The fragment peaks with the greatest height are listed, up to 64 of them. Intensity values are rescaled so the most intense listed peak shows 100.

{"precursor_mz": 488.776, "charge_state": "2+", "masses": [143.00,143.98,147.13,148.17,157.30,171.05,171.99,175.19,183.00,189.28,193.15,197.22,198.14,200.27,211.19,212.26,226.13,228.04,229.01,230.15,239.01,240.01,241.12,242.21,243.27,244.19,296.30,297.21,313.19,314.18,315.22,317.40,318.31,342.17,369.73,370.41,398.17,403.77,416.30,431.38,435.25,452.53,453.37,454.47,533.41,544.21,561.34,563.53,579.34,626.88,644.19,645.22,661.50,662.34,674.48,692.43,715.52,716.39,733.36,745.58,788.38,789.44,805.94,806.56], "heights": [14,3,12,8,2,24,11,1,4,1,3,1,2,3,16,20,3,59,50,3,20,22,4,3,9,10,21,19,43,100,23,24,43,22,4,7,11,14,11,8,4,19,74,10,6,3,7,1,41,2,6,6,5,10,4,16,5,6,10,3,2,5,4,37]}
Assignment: GLNLYTAPK (firm)
Elemental formula: C45H73N11O13; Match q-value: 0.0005; Protein: Cytochrome c oxidase subunit 3 (ctaE, P24012); Protein positions: 170-178; Species: Bacillus subtilis; Order not shown by the fragments: G1-L2
Interpreted peaks: y1 at 147.13; y2 at 244.19; y3 at 315.22; y4 at 416.30; y5 at 579.34; y6 at 692.43; y7 at 806.56; y7 2+ at 403.77; b2 at 171.05; b4 at 398.17; b6 at 662.34; b7 at 733.36; y2-H2O at 226.13; y6-H2O at 674.48; y7-NH3 at 789.44; b5-NH3 at 544.21; b7-H2O at 715.52; b7-NH3 at 716.39; a5 at 533.41

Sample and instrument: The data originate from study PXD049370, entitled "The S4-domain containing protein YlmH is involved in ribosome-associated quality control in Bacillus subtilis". The material is from Bacillus subtilis subsp. subtilis str. 168. The sample: strain: 168; material: cells; medium: LB; extract: anti-FLAG affinity pull-down, in-gel tryptic digest. Protease used: trypsin. Measured on Q Exactive Plus. Fragment masses are of low resolution, good to about 0.5 m/z.